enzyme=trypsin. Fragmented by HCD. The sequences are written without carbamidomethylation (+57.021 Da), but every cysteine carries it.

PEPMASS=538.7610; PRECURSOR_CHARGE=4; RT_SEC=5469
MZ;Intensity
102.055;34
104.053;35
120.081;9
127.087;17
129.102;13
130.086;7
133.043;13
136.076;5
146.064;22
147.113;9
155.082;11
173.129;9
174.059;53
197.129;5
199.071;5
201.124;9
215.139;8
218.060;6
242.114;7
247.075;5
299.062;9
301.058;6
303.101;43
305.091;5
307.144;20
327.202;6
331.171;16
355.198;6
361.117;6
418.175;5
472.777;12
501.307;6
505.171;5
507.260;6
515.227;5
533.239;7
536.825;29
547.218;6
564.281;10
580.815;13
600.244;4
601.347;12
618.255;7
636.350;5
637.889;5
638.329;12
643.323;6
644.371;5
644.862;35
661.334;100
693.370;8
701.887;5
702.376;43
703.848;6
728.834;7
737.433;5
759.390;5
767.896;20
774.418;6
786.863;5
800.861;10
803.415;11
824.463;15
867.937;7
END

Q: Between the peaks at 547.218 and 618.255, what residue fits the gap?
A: They sit 71.037 apart, and that matches alanine (A) (residue mass 71.037).

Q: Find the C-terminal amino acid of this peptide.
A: Lysine (K)

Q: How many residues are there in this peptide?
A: Peptide length = 19 residues.

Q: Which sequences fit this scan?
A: LSGCEAMDSEALVRCLRGK (confident)

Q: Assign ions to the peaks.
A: immonium E 102.06, immonium M 104.05, y1-H2O 129.10, y1-NH3 130.09, immonium C(cam) 133.04, y1 147.11, a2 173.13, b2 201.12, int(SGC) 305.09, int(CEA) 361.12, b4 418.18, y8++ 501.31, y9++ 536.83, b5 547.22, b6-H2O 600.24, y10++ 601.35, b6 618.26, y11-NH3++ 636.35, y11++ 644.86, y12-H2O++ 693.37, y12++ 702.38, y13-NH3++ 759.39, y13++ 767.90, y14++ 803.42, y15++ 867.94